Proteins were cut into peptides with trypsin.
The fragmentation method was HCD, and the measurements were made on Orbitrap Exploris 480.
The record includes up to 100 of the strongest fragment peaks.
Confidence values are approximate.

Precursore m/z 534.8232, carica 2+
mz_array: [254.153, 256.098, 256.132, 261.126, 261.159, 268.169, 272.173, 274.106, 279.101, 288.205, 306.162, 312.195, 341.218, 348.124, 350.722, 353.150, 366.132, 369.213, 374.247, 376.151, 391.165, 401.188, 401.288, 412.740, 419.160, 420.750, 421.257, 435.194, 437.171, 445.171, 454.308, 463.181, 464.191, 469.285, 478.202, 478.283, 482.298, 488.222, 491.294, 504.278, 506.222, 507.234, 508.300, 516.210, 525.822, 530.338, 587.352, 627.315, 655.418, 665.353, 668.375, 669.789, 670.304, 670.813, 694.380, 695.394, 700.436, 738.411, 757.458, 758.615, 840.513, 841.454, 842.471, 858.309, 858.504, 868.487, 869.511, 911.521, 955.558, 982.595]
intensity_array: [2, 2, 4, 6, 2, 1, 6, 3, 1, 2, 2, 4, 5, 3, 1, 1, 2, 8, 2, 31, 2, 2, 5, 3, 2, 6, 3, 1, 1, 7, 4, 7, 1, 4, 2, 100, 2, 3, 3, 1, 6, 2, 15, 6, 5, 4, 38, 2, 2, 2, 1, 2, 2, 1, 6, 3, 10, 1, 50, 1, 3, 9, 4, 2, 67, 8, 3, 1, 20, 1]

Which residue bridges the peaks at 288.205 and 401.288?
The gap equals 113.083 and corresponds to leucine or isoleucine (L/I), which has a residue mass of 113.084.

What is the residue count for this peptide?
10 amino acid residues.

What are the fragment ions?
288.205 = y2+, 401.288 = y3+, 587.352 = y5+, 700.436 = y6+, 350.722 = y6++, 757.458 = y7+, 858.504 = y8+, 955.558 = y9+, 478.283 = y9++, 312.195 = b3+, 369.213 = b4+, 482.298 = b5+, 420.750 = y8-H2O++, 341.218 = a4+, 525.822 = precursor-H2O++, 256.132 = int(PTG)

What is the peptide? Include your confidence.
LPTGLGELLR
Match probability: 99%
Other candidates: none found

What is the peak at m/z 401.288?
m/z 401.288 is due to y3+, that is, the last 3 residues (LLR), charge 1+.

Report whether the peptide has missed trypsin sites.
There are none.

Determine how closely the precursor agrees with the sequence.
Using the theoretical m/z of 534.8242, one obtains an error of -1.9 ppm.

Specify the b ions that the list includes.
b3, b4 and b5.